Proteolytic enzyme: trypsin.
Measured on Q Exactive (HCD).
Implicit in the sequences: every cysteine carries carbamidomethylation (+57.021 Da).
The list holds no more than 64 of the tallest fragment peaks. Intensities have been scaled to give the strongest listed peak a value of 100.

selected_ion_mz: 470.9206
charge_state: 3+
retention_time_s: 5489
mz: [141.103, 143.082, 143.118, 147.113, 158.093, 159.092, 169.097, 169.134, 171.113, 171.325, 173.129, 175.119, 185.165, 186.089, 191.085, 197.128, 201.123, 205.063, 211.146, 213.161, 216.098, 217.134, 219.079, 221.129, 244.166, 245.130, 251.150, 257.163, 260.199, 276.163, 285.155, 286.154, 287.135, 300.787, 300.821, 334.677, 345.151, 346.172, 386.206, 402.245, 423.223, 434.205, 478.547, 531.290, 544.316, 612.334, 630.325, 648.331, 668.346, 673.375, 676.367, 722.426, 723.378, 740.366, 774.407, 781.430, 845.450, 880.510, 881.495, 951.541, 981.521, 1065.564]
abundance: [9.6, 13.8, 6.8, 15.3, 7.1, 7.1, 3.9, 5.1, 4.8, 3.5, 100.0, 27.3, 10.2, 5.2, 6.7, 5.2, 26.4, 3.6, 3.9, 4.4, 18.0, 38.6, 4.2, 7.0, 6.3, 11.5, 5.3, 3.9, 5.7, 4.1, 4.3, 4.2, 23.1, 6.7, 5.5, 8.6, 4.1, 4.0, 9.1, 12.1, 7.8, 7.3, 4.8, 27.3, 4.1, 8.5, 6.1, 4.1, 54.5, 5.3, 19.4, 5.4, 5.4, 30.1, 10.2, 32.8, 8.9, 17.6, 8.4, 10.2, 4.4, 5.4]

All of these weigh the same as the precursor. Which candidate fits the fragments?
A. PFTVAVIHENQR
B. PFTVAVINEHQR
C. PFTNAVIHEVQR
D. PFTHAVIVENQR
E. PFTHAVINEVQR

C: PFTNAVIHEVQR.

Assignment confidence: 0.99
Ions assigned: 175.119 is y1, 402.245 is y3, 531.290 is y4, 668.346 is y5, 334.677 is y5 2+, 781.430 is y6, 880.510 is y7, 951.541 is y8, 1065.564 is y9, 245.130 is b2, 346.172 is b3, 630.325 is b6, 158.093 is y1-NH3, 286.154 is y2-NH3, 217.134 is a2, 285.155 is int(NAV), 287.135 is int(TNA), 386.206 is int(TNAV), 434.205 is int(FTNA)